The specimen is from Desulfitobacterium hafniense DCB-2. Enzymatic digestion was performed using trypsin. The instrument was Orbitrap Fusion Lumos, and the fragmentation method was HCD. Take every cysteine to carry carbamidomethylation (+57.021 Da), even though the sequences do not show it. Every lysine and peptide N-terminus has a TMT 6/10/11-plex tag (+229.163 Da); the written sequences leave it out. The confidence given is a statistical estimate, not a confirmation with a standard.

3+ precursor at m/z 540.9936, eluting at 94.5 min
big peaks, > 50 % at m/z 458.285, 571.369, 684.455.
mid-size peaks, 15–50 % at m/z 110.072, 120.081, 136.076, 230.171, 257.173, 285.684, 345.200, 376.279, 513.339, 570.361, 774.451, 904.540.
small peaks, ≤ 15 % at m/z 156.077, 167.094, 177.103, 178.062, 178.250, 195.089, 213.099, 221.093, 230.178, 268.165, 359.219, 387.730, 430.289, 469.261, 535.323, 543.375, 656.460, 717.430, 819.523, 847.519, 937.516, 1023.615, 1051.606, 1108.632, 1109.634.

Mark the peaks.
| m/z | ion |
|---|---|
| 110.072 | immonium H |
| 120.081 | immonium F |
| 136.076 | immonium Y |
| 167.094 | int(GH-CO) |
| 195.089 | int(GH) |
| 221.093 | int(YG) |
| 230.171 | tag ion |
| 257.173 | y2++ |
| 285.684 | y3++ |
| 345.200 | b1+ |
| 359.219 | y4++ |
| 376.279 | y1+ |
| 387.730 | y5++ |
| 430.289 | a2+ |
| 458.285 | b2+ |
| 469.261 | y6++ |
| 513.339 | y2+ |
| 543.375 | a3+ |
| 570.361 | y3+ |
| 571.369 | b3+ |
| 656.460 | a4+ |
| 684.455 | b4+ |
| 717.430 | y4+ |
| 774.451 | y5+ |
| 819.523 | a5+ |
| 847.519 | b5+ |
| 904.540 | b6+ |
| 937.516 | y6+ |
| 1023.615 | a7+ |
| 1051.606 | b7+ |
| 1108.632 | b8+ |

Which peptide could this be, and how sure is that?
DIIIYGFGHK
Probability correct: 0.99

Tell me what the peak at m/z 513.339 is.
It is y2+ at m/z 513.339: the last 2 residues (HK), charge 1+.